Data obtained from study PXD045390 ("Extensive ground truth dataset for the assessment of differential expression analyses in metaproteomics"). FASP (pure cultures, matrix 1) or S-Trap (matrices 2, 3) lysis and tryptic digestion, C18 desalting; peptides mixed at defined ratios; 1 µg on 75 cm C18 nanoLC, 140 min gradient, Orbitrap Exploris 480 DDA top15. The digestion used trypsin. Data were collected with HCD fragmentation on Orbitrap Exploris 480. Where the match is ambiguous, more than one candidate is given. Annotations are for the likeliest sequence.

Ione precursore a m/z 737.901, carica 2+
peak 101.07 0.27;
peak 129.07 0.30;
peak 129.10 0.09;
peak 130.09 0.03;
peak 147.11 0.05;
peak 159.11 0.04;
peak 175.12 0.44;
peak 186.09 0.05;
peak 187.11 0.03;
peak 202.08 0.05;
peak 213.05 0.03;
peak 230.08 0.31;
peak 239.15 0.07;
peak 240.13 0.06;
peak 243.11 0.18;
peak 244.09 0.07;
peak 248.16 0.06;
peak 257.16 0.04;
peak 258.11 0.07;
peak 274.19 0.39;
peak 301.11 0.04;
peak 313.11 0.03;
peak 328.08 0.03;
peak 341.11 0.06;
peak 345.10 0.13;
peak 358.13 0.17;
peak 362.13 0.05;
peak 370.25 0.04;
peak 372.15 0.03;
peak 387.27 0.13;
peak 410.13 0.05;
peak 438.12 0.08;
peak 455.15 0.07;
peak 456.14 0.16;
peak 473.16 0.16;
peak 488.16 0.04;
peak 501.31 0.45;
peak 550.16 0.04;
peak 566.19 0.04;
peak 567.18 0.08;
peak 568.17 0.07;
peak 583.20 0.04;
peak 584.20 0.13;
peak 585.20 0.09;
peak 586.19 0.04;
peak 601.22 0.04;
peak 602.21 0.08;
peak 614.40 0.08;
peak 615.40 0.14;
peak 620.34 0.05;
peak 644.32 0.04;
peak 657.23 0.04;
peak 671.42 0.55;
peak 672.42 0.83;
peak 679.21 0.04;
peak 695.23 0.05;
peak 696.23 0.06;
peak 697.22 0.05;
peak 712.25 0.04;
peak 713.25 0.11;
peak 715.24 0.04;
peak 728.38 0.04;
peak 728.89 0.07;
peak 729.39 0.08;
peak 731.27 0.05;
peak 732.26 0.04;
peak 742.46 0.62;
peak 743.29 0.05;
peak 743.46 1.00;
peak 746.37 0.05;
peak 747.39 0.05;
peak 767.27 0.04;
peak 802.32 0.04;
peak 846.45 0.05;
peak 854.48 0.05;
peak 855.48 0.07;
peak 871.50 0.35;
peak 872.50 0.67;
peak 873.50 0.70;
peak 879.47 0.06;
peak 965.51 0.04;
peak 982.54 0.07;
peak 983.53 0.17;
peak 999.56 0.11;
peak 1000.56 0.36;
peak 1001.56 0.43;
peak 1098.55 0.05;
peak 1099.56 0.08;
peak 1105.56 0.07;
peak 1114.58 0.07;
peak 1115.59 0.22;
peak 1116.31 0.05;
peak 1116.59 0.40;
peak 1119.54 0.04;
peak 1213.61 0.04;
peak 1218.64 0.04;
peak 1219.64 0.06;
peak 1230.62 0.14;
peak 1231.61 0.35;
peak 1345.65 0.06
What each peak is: y1+ = 147.11; y2+ = 248.16; y6+ = 620.34; y10+ = 1105.56; y11+ = 1218.64; b2+ = 257.16; b3+ = 370.25; y1-H2O+ = 129.10; y1-NH3+ = 130.09; b2-H2O+ = 239.15; b2-NH3+ = 240.13; a1+ = 101.07; p-H2O++ = 728.89; p-NH3++ = 729.39; y11+ M+1 = 1219.64
Best match: QKIEDQIGMAITK
Est. probability: 0.90
PTMs: none
Calculated mass: 1473.7861 Da
Backbone bonds with an ion: 5 of 12
Precursor neutral mass: 1473.787 Da
Order not shown by the fragments: Q1-K2, E4-I7, G8-I11
Probably mixed in: GANDDQEAGINIVR, charge 2, m/z 736.36; its peaks: b2+ = 129.07; y1+ = 175.12; b3+ = 243.11; y2+ = 274.19; b4+ = 358.13; y3+ = 387.27; b5+ = 473.16; y4+ = 501.31; y5+ = 614.40; y6+ = 671.42; y7+ = 742.46; y8+ = 871.50; y9+ = 999.56